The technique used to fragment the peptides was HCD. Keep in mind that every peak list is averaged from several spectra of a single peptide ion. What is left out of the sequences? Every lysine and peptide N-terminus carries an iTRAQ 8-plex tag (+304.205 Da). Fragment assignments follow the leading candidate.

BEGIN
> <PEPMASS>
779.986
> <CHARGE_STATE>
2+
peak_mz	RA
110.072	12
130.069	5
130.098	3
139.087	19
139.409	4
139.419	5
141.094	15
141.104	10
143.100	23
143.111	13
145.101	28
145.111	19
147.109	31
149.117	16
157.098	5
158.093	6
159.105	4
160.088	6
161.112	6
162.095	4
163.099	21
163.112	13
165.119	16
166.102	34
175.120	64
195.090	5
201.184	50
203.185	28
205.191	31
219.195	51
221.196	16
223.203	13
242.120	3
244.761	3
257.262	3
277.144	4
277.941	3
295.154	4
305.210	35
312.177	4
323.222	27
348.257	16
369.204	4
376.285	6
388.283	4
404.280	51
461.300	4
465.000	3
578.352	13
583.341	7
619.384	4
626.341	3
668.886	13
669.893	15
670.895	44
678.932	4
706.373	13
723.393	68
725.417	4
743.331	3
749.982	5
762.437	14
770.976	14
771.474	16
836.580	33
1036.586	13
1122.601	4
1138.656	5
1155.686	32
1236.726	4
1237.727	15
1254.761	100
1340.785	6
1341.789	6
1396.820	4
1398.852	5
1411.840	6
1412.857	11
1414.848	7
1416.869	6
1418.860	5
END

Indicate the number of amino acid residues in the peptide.
It contains 9 residues.

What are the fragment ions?
175.120 y1; 312.177 y2; 369.204 y3; 626.341 y6; 723.393 y7; 1155.686 y8; 578.352 y8^2+; 404.280 b1; 836.580 b2; 158.093 y1-NH3; 295.154 y2-NH3; 706.373 y7-NH3; 1138.656 y8-NH3; 376.285 a1; 770.976 prec-H2O^2+; 771.474 prec-NH3^2+; 110.072 imm H; 305.210 intact tag

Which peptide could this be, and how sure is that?
VKPGSLGHR
Confidence in the match: 99%
Other candidates: none found

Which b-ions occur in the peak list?
b1 and b2.